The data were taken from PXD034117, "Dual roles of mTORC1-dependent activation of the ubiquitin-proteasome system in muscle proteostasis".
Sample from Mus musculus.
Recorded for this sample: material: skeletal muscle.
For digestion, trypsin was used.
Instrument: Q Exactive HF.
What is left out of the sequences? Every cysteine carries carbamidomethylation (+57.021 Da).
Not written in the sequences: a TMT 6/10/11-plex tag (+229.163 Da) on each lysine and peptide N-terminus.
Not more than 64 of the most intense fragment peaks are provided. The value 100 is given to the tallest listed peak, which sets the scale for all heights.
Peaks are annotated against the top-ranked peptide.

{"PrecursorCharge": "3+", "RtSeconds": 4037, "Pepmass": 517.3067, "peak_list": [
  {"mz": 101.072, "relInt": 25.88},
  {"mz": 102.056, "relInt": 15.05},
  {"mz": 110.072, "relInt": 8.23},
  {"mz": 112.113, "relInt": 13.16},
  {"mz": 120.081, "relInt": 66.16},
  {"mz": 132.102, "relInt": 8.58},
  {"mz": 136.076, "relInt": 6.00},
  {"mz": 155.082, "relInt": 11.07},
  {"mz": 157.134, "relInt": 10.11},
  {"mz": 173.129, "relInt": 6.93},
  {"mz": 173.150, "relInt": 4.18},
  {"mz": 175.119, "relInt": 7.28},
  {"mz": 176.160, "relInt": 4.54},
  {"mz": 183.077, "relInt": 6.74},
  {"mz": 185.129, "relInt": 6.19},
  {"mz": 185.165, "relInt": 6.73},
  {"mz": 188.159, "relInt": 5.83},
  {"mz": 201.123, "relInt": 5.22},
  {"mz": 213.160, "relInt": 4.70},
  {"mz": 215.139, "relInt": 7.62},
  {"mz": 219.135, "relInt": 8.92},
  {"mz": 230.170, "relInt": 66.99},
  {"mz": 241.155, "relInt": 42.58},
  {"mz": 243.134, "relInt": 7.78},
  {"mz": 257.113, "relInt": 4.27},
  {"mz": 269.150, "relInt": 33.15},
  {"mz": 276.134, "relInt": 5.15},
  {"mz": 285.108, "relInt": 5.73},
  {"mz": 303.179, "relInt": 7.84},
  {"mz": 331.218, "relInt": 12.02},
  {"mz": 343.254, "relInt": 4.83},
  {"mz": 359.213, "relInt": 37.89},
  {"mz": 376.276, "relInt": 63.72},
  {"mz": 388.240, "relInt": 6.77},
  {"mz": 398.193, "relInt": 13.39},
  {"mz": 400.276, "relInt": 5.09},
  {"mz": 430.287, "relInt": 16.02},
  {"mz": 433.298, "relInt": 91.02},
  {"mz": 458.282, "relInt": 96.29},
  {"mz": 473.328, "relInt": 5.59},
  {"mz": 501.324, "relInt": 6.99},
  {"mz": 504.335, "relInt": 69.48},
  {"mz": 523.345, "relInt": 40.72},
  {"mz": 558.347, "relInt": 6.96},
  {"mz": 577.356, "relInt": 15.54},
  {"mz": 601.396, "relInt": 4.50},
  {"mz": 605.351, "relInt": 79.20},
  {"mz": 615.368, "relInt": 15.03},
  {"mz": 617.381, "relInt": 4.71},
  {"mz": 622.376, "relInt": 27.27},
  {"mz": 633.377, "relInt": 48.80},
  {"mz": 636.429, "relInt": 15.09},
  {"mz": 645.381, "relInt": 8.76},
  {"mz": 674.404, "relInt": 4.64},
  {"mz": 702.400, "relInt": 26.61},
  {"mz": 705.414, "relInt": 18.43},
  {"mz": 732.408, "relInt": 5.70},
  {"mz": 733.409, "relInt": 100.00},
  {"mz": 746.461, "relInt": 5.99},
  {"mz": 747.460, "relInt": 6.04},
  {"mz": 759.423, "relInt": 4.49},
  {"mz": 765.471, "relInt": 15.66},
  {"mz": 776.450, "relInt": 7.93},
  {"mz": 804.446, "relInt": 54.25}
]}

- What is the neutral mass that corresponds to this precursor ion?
  From (m/z − 1.00728) × 3 we get 1548.898 Da.

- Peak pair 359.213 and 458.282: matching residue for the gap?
  A residue mass of 99.068, that of valine (V), matches the observed gap of 99.069.

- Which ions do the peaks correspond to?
  101.072 = Imm-Q, 102.056 = Imm-E, 120.081 = Imm-F, 157.134 = internal AL-CO, 185.129 = internal AL, 215.139 = internal LE-CO, 230.170 = tag ion, 243.134 = internal LE, 276.134 = internal FQ, 331.218 = a1, 359.213 = b1, 376.276 = y1, 430.287 = a2, 433.298 = y2, 458.282 = b2, 504.335 = y3, 577.356 = a3, 605.351 = b3, 615.368 = y4-H2O, 633.377 = y4, 705.414 = a4, 733.409 = b4, 746.461 = y5, 776.450 = a5, 804.446 = b5

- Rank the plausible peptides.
  EVFQALEAGK
Probability correct: 99%

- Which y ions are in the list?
  y1, y2, y3, y4 and y5.